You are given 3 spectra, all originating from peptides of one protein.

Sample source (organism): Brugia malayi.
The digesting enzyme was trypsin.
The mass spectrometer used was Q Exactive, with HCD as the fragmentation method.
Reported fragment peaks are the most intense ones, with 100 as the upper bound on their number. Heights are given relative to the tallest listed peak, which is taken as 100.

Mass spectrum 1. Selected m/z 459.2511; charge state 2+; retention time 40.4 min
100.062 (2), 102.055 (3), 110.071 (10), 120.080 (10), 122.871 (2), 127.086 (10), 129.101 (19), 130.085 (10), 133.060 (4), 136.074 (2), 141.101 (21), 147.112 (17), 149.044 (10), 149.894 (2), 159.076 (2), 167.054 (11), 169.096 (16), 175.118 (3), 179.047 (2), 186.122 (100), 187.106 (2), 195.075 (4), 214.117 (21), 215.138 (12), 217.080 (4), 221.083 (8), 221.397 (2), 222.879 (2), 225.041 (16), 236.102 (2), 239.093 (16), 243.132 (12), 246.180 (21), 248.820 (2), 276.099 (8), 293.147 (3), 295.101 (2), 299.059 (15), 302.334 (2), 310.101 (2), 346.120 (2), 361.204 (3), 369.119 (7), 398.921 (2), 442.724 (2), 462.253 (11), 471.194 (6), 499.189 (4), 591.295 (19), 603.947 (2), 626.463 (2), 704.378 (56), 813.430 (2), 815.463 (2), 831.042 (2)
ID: NVLETDVK (99%)
Fragment ions: 102.055 (immonium E); 129.101 (y1-H2O); 130.085 (y1-NH3); 147.112 (y1); 186.122 (a2); 214.117 (b2); 215.138 (internal-LE-CO); 217.080 (internal-TD); 243.132 (internal-LE); 246.180 (y2); 346.120 (internal-ETD); 361.204 (y3); 462.253 (y4); 591.295 (y5); 704.378 (y6)

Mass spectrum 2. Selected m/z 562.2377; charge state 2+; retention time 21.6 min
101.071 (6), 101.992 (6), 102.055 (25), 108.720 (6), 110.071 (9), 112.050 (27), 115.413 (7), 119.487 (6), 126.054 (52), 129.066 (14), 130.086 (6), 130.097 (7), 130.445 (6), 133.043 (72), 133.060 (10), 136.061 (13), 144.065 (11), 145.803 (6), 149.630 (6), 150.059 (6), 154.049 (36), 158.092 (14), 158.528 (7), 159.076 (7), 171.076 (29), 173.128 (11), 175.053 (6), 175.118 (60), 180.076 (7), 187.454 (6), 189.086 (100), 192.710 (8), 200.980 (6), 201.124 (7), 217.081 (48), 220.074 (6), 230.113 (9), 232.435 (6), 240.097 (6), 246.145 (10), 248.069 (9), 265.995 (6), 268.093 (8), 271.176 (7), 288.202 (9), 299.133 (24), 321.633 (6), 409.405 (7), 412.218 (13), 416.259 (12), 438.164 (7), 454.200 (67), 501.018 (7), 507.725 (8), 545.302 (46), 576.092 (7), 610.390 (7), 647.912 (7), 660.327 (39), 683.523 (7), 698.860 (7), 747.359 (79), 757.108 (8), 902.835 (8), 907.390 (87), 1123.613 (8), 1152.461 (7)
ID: SEC[Carbamidomethyl]SDEQLR (99%)
Fragment ions: 101.071 (immonium Q); 102.055 (immonium E); 133.043 (immonium C(cam)); 158.092 (y1-NH3); 175.118 (y1); 189.086 (a2); 217.081 (b2); 220.074 (internal-C[Carbamidomethyl]S-CO); 248.069 (internal-C[Carbamidomethyl]S); 271.176 (y2-NH3); 288.202 (y2); 416.259 (y3); 454.200 (y7++); 545.302 (y4); 660.327 (y5); 747.359 (y6); 907.390 (y7)

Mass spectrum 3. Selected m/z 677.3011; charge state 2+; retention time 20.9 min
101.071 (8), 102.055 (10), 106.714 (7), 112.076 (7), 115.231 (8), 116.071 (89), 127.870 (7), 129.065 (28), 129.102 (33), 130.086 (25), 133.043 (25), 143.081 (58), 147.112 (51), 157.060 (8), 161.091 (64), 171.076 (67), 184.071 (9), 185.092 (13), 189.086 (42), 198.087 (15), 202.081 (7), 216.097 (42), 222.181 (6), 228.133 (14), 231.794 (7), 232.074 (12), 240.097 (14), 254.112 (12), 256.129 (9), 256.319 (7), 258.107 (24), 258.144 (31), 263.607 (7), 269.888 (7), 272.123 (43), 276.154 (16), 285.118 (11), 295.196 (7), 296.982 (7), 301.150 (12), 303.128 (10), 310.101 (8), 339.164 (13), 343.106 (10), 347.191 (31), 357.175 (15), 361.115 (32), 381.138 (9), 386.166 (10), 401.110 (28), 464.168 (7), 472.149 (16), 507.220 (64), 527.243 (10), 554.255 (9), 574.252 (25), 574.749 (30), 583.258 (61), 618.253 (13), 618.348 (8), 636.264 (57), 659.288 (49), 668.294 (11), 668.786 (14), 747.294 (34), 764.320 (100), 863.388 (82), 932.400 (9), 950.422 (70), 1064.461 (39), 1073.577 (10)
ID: STTNSVQEC[Carbamidomethyl]AEK (99%)
Fragment ions: 101.071 (immonium Q); 102.055 (immonium E); 129.102 (y1-H2O); 130.086 (y1-NH3); 133.043 (immonium C(cam)); 147.112 (y1); 161.091 (a2); 171.076 (b2-H2O); 184.071 (internal-NS-H2O); 189.086 (b2); 198.087 (internal-TN-H2O); 202.081 (internal-NS); 216.097 (internal-TN); 228.133 (internal-VQ); 232.074 (internal-C[Carbamidomethyl]A); 240.097 (internal-QE-H2O); 258.107 (internal-QE); 258.144 (y2-H2O); 272.123 (b3-H2O); 276.154 (y2); 285.118 (internal-TNS-H2O); 301.150 (internal-NSV); 303.128 (internal-TNS); 339.164 (internal-VQE-H2O); 343.106 (internal-EC[Carbamidomethyl]A-H2O); 347.191 (y3); 357.175 (internal-VQE); 361.115 (internal-EC[Carbamidomethyl]A); 386.166 (b4-H2O); 507.220 (y4); 574.252 (y10-H2O++); 574.749 (y10-NH3++); 583.258 (y10++); 618.253 (y5-H2O); 636.264 (y5); 668.294 (parent-H2O++); 668.786 (parent-NH3++); 747.294 (y6-NH3); 764.320 (y6); 863.388 (y7); 932.400 (y8-H2O); 950.422 (y8); 1064.461 (y9)

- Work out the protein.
  BMA-SRAP-1 (Bma-srap-1, A0A4E9FCR9).